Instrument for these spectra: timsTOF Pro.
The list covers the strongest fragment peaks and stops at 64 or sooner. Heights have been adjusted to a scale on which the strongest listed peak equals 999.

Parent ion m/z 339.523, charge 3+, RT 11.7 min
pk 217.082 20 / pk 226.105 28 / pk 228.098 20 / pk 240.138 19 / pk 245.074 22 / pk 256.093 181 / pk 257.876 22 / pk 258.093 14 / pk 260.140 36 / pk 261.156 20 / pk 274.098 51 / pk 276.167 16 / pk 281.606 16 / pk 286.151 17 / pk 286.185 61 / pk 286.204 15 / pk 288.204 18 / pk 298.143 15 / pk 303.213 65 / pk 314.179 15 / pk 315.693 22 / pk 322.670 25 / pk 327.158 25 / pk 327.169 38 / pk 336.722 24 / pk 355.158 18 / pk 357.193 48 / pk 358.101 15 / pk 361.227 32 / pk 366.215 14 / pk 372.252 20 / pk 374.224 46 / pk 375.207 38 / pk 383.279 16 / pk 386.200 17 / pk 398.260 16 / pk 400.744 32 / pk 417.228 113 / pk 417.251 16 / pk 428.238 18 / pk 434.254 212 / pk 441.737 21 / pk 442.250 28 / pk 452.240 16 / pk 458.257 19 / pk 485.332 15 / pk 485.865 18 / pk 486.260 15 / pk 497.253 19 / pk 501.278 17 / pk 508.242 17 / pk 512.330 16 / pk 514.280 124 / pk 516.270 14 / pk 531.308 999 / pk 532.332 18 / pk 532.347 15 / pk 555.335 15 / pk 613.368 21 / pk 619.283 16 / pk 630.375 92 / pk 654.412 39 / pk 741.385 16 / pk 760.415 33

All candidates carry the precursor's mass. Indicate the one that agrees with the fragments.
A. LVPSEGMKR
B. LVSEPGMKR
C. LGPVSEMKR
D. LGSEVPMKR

D. Per candidate, the matched b and y ions number 3 for A, 3 for B, 4 for C and 7 for D.

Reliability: almost certain
Peak identities:
| m/z | ion |
|---|---|
| 303.213 | y2 |
| 434.254 | y3 |
| 531.308 | y4 |
| 630.375 | y5 |
| 315.693 | y5 2+ |
| 452.240 | y8 2+ |
| 486.260 | b5 |
| 286.185 | y2-NH3 |
| 417.228 | y3-NH3 |
| 514.280 | y4-NH3 |
| 240.138 | b3-H2O |
| 217.082 | int. SE |
| 357.193 | int. PMK |